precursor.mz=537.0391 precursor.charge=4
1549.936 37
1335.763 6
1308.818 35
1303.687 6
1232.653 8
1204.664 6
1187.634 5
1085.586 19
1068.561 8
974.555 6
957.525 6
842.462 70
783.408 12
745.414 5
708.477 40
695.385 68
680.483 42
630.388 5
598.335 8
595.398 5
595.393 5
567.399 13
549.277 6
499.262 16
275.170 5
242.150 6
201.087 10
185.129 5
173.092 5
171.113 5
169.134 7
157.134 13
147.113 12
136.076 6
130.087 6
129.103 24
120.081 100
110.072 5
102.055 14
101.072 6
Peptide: KVTKEELEQFAFPVSHQK
Match confidence: 0.99
Chemical formula: C98H153N25O29
Mass error: +0.3 ppm
Bond coverage: 9 of 17
Taxon: Bacillus subtilis
Peaks accounted for: 120.081 is imm. F, 842.462 is y7, 695.385 is y6, 129.103 is y1-H2O, 1085.586 is b9, 499.262 is y4, 102.055 is imm. E, 147.113 is y1, 598.335 is y5, 1068.561 is b9-NH3, 1232.653 is b10, 1204.664 is a10, 1303.687 is b11, 130.087 is y1-NH3, 957.525 is b8, 101.072 is imm. Q, 549.277 is internal PVSHQ, 110.072 is imm. H, 275.170 is y2

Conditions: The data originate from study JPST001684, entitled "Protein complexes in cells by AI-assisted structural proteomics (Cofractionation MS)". Sample organism: Bacillus subtilis subsp. subtilis str. 168. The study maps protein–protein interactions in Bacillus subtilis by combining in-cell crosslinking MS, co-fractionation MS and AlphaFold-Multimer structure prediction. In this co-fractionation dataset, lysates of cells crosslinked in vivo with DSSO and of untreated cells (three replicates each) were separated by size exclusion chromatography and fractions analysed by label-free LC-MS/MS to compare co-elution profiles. The sample was digested using trypsin. Note that the instrument was Q Exactive.